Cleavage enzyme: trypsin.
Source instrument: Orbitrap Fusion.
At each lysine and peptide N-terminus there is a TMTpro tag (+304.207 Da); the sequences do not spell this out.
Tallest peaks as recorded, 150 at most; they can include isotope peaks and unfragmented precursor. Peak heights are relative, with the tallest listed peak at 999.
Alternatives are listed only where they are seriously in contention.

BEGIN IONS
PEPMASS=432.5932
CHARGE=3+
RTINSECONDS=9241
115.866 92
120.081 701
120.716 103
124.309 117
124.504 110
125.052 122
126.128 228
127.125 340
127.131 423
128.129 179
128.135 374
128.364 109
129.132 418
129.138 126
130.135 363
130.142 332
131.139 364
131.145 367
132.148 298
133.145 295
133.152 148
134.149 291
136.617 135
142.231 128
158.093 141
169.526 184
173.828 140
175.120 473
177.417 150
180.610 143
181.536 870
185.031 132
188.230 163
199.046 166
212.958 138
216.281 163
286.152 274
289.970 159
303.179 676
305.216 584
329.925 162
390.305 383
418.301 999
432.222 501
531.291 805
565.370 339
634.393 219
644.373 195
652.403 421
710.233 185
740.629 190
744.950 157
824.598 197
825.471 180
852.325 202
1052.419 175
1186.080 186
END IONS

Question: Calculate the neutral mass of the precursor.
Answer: It is 1294.758 Da, since (m/z − 1.00728) × 3 gives that value.

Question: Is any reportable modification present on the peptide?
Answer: Nope.

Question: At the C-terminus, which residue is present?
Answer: Arginine [R].

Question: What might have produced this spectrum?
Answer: {"IFSIVEQR": 0.99}

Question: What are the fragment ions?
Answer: 175.12 (y1), 303.18 (y2), 531.29 (y4), 644.37 (y5), 418.30 (b1), 565.37 (b2), 652.40 (b3), 158.09 (y1-NH3), 286.15 (y2-NH3), 634.39 (b3-H2O), 390.31 (a1), 120.08 (imm. F), 305.22 (intact tag), 126.13 (reporter), 127.13 (reporter), 127.13 (reporter), 128.13 (reporter), 128.14 (reporter), 129.13 (reporter), 129.14 (reporter), 130.14 (reporter), 130.14 (reporter), 131.14 (reporter), 131.15 (reporter), 132.15 (reporter), 133.15 (reporter), 133.15 (reporter), 134.15 (reporter)